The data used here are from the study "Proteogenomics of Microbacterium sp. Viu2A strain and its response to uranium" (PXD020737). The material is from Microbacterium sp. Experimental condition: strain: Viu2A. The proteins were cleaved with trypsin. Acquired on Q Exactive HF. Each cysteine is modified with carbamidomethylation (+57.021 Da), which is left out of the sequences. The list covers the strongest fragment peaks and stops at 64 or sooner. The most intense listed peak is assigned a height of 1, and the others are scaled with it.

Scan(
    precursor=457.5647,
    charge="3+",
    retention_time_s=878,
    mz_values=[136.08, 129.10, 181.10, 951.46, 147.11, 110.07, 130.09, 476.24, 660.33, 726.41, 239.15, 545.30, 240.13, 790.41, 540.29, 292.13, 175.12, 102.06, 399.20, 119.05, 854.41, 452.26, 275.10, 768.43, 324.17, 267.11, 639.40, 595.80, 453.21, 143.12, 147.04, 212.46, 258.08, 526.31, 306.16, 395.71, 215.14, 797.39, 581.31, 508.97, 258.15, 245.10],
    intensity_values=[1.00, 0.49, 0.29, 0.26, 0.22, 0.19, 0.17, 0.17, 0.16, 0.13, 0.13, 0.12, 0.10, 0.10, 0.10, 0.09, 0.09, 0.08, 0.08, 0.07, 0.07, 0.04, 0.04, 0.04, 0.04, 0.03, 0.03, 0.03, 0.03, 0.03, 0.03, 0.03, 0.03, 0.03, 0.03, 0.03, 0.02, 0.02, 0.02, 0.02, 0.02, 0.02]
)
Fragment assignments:
y1 175.12
y4 545.30
y5 660.33
y6 797.39
y6 2+ 399.20
y7 854.41
y8 951.46
y8 2+ 476.24
y9 2+ 540.29
b2 292.13
y10-NH3 2+ 595.80
b2-NH3 275.10
E immonium 102.06
H immonium 110.07
Y immonium 136.08
Best candidate: YQKPGHDEQLR
Match confidence: confident
Formula: C59H91N19O19
Theoretical neutral mass: 1369.6739 Da
Error: -1.2 ppm
Bond coverage: 7 of 10
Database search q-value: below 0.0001
Precursor neutral mass: 1369.672 Da
Residues whose order the peaks leave open: Y1-Q2, E8-L10